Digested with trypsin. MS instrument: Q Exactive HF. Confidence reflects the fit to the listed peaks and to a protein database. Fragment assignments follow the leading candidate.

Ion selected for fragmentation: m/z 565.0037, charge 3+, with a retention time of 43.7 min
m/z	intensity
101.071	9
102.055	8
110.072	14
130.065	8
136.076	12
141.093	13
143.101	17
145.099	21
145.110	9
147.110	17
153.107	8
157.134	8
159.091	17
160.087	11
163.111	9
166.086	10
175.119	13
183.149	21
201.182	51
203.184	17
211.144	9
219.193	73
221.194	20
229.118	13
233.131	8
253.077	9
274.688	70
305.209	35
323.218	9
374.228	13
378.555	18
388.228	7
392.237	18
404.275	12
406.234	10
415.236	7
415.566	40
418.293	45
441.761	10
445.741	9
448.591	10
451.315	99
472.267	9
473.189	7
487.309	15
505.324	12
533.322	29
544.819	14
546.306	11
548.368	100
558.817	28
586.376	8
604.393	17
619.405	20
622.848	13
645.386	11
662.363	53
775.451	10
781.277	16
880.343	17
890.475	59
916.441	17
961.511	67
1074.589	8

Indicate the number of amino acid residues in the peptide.
10 amino acid residues.

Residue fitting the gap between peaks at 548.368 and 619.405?
The peaks are 71.037 apart, matching alanine (A) with residue mass 71.037.

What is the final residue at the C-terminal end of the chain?
Residue: lysine (K).

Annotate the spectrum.
451.315 is y(1); 548.368 is y(2); 274.688 is y(2)++; 619.405 is y(3); 418.293 is b(1); 533.322 is b(2); 662.363 is b(3); 775.451 is b(4); 890.475 is b(5); 961.511 is b(6); 1074.589 is b(7); 505.324 is a(2); 229.118 is int(ID); 473.189 is int(DEID); 102.055 is Imm-E; 305.209 is intact tag

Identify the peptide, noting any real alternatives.
(itraq8)-IDEIDAIAPK(itraq8) - 0.99

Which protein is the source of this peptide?
vesicle-fusing ATPase (C7M84_002897, A0A423TPP0), residues 298 to 307.